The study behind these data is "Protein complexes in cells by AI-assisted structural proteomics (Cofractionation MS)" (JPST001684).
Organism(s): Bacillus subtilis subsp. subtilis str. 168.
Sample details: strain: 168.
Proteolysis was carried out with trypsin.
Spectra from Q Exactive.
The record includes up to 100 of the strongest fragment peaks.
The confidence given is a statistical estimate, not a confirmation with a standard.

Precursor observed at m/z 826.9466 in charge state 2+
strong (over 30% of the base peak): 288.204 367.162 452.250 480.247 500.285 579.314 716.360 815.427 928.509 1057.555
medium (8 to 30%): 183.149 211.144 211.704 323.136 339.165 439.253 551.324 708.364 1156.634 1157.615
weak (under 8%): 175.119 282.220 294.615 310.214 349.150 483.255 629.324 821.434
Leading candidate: QGTPLVEIVSEPDIR (almost certain)
Formula: C72H121N19O25; Calculated mass: 1651.8781 Da; Error: +0.3 ppm; Bonds covered: 9 of 14; Order not fixed by the main ion series: Q1-L5, P12-D13
Identified fragments: 175.119 = y1 | 183.149 = int PL-28 | 211.144 = int PL | 288.204 = y2 | 310.214 = int PLV | 367.162 = b4-17 | 439.253 = int PLVE | 480.247 = b5-17 | 483.255 = y4-17 | 500.285 = y4 | 579.314 = b6-17 | 629.324 = y5 | 708.364 = b7-17 | 716.360 = y6 | 815.427 = y7 | 821.434 = b8-17 | 928.509 = y8 | 1057.555 = y9 | 1156.634 = y10